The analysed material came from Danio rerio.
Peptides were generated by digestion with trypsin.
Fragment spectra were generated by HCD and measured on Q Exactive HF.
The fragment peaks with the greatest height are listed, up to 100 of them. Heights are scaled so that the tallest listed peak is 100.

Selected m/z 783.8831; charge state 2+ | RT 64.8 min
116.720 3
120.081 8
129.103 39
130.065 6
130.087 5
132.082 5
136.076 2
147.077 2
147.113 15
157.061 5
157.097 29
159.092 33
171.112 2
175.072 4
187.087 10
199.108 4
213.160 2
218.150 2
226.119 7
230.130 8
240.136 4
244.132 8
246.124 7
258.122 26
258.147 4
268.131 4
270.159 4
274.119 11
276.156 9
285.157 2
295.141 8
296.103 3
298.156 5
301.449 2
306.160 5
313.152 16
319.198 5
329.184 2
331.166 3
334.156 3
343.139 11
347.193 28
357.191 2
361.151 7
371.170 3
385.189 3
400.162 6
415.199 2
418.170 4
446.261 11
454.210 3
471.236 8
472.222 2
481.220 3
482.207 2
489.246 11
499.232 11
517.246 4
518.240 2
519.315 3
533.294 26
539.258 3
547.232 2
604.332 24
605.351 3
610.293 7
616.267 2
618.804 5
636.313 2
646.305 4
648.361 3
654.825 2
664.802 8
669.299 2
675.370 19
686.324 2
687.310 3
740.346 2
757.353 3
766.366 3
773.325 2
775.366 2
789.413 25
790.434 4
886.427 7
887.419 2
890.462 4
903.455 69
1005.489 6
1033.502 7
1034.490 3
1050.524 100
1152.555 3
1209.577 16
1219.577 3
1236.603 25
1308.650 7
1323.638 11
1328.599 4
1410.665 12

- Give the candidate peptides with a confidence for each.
  GVSSWFNNAASVAEK (99%)

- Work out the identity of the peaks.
  147.113 → y1
276.156 → y2
347.193 → y3
446.261 → y4
533.294 → y5
604.332 → y6
675.370 → y7
789.413 → y8
903.455 → y9
1050.524 → y10
1236.603 → y11
618.804 → y11 2+
1323.638 → y12
1410.665 → y13
157.097 → b2
244.132 → b3
517.246 → b5
130.087 → y1-NH3
258.147 → y2-H2O
329.184 → y3-H2O
886.427 → y9-NH3
1033.502 → y10-NH3
1219.577 → y11-NH3
610.293 → y11-NH3 2+
226.119 → b3-H2O
313.152 → b4-H2O
499.232 → b5-H2O
646.305 → b6-H2O
129.103 → a2
489.246 → a5
775.366 → parent-NH3 2+
147.077 → internal-SS-CO
157.061 → internal-SS-H2O
171.112 → internal-VA
175.072 → internal-SS
246.124 → internal-SW-CO
274.119 → internal-SW
306.160 → internal-WF-CO
334.156 → internal-WF
343.139 → internal-SSW-H2O
361.151 → internal-SSW
371.170 → internal-NNAA
120.081 → imm. F
159.092 → imm. W

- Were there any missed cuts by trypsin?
  Missed sites: 0.

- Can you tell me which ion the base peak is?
  m/z 1050.524 corresponds to y10, i.e. the last 10 residues (FNNAASVAEK), charge 1+.

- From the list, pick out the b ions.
  b2, b3 and b5.